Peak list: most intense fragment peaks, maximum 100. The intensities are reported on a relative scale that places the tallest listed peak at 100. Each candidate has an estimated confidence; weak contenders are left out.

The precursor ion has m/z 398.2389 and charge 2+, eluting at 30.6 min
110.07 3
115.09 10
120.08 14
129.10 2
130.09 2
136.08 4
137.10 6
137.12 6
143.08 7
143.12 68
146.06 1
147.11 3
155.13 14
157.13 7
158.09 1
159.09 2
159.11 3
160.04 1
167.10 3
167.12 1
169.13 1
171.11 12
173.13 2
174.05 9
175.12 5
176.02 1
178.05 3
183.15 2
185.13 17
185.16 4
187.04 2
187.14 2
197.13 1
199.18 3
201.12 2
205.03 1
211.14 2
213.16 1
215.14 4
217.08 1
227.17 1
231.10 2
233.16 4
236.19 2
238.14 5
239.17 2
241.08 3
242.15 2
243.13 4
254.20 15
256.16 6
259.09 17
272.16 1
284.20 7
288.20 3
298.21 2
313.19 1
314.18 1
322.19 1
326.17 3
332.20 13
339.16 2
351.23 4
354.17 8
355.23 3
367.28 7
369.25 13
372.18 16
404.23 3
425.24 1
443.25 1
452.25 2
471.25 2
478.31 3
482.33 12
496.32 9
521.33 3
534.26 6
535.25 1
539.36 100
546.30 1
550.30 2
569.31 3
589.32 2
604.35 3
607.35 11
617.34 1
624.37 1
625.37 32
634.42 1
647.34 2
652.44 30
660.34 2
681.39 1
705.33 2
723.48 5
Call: GLEELVK(+8) (very high, 99%)
PTMs: a heavy SILAC label on K7 | Elemental formula: C29[13C]6H62N6[15N]2O12 | Protein match: Filamin-B (FLNB, O75369) | Location: 496-502 | Species: Homo sapiens | Stretches of unproven order: G1-L2
Annotation:
  137.12 y1-18
  143.12 a2
  155.13 y1
  171.11 b2
  236.19 y2-18
  254.20 y2
  272.16 a3
  313.19 y5(2+)
  354.17 internal LEE-18
  367.28 y3
  372.18 internal LEE
  471.25 internal EELV
  478.31 y4-18
  496.32 y4
  607.35 y5-18
  625.37 y5

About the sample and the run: The sample was obtained from Homo sapiens. Experimental condition: strain: PC-3; material: cells; extract: streptavidin pull-down of APEX-biotinylated proteins; silac mix: light empty-vector APEX control and heavy APEX-G3BP1. Protein digestion was performed with trypsin. Instrument: Orbitrap Fusion Lumos, HCD.